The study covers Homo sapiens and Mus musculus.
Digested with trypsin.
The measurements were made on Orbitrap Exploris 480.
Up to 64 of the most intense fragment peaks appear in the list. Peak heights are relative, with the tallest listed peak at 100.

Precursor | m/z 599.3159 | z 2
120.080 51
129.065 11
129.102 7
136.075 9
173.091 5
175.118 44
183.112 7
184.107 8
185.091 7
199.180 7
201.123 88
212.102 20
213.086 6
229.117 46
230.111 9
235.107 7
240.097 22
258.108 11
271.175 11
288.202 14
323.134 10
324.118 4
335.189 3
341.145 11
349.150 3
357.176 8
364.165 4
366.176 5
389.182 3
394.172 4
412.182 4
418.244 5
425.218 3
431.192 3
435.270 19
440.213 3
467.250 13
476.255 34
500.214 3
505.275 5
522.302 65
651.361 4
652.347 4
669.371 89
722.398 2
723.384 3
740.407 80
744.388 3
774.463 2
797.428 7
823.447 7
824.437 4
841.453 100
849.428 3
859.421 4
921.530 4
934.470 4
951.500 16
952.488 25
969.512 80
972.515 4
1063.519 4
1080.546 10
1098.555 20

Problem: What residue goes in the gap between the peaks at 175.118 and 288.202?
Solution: Observed difference: 113.084. Matching residue: leucine or isoleucine (L/I). Residue mass: 113.084.

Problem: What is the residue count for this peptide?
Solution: 10 residues in total.

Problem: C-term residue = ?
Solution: Arginine, written R.

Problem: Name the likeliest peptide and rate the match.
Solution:
* VEQTAFSFLR - 99%

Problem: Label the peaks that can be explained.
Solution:
mz,ion
175.118,y1+ +R
288.202,y2+ +L
435.270,y3+ +F
522.302,y4+ +S
669.371,y5+ +F
335.189,y5++
740.407,y6+ +A
841.453,y7+ +T
969.512,y8+ +Q
1098.555,y9+ +E
229.117,b2+ +VE
357.176,b3+ +Q
271.175,y2-NH3+
418.244,y3-NH3+
505.275,y4-NH3+
651.361,y5-H2O+
652.347,y5-NH3+
722.398,y6-H2O+
723.384,y6-NH3+
823.447,y7-H2O+
951.500,y8-H2O+
952.488,y8-NH3+
476.255,y8-H2O++
1080.546,y9-H2O+
440.213,b4-H2O+
201.123,a2+
173.091,TA internal
212.102,QT-H2O internal
230.111,QT internal
235.107,FS internal
240.097,EQ-H2O internal
258.108,EQ internal
120.080,imm F